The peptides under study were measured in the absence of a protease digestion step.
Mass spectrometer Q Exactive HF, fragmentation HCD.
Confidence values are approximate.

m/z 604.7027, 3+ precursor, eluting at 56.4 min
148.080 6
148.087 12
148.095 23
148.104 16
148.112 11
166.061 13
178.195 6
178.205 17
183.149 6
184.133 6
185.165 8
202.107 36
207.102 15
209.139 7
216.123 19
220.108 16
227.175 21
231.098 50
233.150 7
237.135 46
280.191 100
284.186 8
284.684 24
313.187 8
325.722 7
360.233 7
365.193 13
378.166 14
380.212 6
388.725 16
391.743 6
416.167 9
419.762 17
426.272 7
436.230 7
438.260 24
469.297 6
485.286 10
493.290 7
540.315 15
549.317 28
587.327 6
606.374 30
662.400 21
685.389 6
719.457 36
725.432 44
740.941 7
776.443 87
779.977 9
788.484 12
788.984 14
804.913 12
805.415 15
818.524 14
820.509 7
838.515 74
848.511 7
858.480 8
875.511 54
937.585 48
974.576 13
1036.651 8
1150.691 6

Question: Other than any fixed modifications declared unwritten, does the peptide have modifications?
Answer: Modifications to report: none.

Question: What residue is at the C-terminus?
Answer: The residue is threonine (T).

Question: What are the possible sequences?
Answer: VHQALLNVVIGKHGLLT (prob. 0.99)

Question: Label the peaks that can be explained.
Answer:
* 209.139 = a2
* 227.175 = internal-LL
* 233.150 = y2
* 237.135 = b2
* 313.187 = internal-QAL
* 365.193 = b3
* 380.212 = b7-NH3^2
* 388.725 = b7^2
* 419.762 = y8^2
* 426.272 = internal-QALL
* 436.230 = b4
* 438.260 = b8^2
* 469.297 = y9^2
* 540.315 = y5
* 549.317 = b5
* 662.400 = b6
* 725.432 = y7
* 776.443 = b7
* 779.977 = y15-NH3^2
* 788.484 = y15^2
* 788.984 = y15^2 isotope
* 820.509 = y8-H2O
* 838.515 = y8
* 858.480 = b8-NH3
* 875.511 = b8
* 937.585 = y9
* 974.576 = b9
* 1036.651 = y10
* 1150.691 = y11

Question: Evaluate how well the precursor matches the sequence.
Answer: The calculated m/z comes out at 604.7000, for an error of +4.5 ppm.

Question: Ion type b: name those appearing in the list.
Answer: b2, b3, b4, b5, b6, b7, b8 and b9.

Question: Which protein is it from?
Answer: Uncharacterized protein (LOC112291799, A0A2K1JIX3), residues 112 to 128.

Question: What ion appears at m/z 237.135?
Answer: The signal at m/z 237.135 corresponds to b2, namely the first 2 residues (VH), charge 1+.